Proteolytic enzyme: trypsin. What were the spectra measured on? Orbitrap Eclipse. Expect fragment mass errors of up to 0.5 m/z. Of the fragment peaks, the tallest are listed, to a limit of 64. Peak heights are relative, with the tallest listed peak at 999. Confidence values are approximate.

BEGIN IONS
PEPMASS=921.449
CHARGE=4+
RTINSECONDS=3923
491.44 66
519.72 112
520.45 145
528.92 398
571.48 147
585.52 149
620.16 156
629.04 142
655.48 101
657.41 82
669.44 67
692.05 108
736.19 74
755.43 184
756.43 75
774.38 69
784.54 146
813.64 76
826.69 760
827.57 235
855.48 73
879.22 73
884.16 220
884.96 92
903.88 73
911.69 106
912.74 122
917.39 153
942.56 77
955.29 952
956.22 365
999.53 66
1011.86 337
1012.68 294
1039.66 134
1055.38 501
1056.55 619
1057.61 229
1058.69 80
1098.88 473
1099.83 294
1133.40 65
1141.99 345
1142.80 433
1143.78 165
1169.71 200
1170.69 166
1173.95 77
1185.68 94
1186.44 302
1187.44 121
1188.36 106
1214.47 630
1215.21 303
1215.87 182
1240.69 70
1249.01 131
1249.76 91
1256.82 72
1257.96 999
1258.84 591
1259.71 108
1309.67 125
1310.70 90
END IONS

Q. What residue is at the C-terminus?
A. R, that is, arginine.

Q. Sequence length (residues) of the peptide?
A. Length: 37 residues.

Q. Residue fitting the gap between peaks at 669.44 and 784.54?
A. The interval measures 115.10 and matches aspartate (D), residue mass 115.03.

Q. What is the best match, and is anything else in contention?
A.
  QSSRPLDASGGISGSSSSLAADSRVPAETGVSSC[+57.0215]VFR	0.99

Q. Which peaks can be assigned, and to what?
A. 528.92 b11++; 571.48 y10++; 585.52 b12++; 629.04 b13++; 655.48 y12++; 657.41 b14++; 669.44 b6; 755.43 y6; 756.43 y6 isotope; 784.54 b7; 826.69 y15++; 855.48 b8; 879.22 b19-H2O++; 884.16 y16++; 911.69 y8; 917.39 precursor-H2O++++; 942.56 b9; 955.29 y18++; 999.53 b10; 1011.86 y19++; 1039.66 b11-NH3; 1055.38 y20++; 1056.55 b11; 1057.61 b11 isotope; 1098.88 y21++; 1141.99 y22++; 1169.71 b12; 1170.69 b12 isotope; 1185.68 y23++ or y36+++; 1214.47 y24++; 1256.82 b13; 1257.96 y25++; 1309.67 y12; 1310.70 y12 isotope

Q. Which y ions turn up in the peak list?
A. y6, y8, y10, y12, y15, y16, y18, y19, y20, y21, y22, y24 and y25.

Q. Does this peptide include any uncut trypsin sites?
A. 1, located after R24.

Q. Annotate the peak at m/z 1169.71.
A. What appears at m/z 1169.71 is b12, namely the first 12 residues (QSSRPLDASGGI), charge 1+.

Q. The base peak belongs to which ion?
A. At m/z 1257.96: y25++, corresponding to the last 25 residues (SGSSSSLAADSRVPAETGVSSCVFR), charge 2+.